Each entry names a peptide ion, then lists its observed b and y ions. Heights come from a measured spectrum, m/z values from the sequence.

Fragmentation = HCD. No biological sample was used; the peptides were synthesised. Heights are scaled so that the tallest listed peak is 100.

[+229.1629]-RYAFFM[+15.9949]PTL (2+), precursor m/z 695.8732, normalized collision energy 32
[
* 132.102: 2 y1
* 233.150: 25 y2
* 330.202: 100 y3
* 384.224: 6 b4++
* 386.271: 7 b1
* 457.758: 32 b5++
* 477.238: 4 y4
* 531.276: 73 b6++
* 549.335: 2 b2
* 579.802: 9 b7++
* 620.372: 5 b3
* 630.326: 27 b8++
* 767.440: 8 b4
* 914.509: 15 b5
* 1061.544: 19 b6
]

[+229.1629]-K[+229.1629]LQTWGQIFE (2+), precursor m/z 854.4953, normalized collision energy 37
[
* 148.060: 5 y1
* 295.129: 19 y2
* 558.352: 18 b5++
* 586.863: 44 b6++
* 587.428: 7 b1
* 650.893: 100 b7++
* 700.512: 5 b2
* 707.435: 10 b8++
* 780.969: 1 b9++
* 828.571: 8 b3
* 929.618: 6 b4
* 1115.698: 3 b5
* 1172.719: 6 b6
* 1300.778: 6 b7
]

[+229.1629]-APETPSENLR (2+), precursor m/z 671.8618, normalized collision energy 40
[
* 175.119: 69 y1
* 288.203: 13 y2
* 301.207: 100 b1
* 398.260: 4 b2
* 402.246: 29 y3
* 527.303: 33 b3
* 531.289: 4 y4
* 618.321: 4 y5
* 628.350: 46 b4
* 715.373: 40 y6
* 812.435: 8 b6
* 816.421: 32 y7
* 941.478: 10 b7
* 945.464: 8 y8
* 1042.516: 52 y9
* 1055.521: 6 b8
]

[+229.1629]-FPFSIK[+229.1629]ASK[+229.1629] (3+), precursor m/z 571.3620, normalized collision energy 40
[
* 376.276: 8 y1
* 377.239: 55 b1
* 446.305: 9 y4++
* 463.308: 16 y2
* 474.291: 2 b2
* 502.847: 6 y5++
* 534.345: 25 y3
* 546.363: 16 y6++
* 589.871: 10 b6++
* 619.897: 13 y7++
* 621.360: 5 b3
* 625.389: 3 b7++
* 668.424: 100 y8++
* 708.392: 9 b4
* 821.476: 4 b5
* 891.603: 7 y4
* 1004.687: 2 y5
* 1091.719: 5 y6
* 1178.734: 27 b6
* 1238.787: 3 y7
* 1335.840: 2 y8
]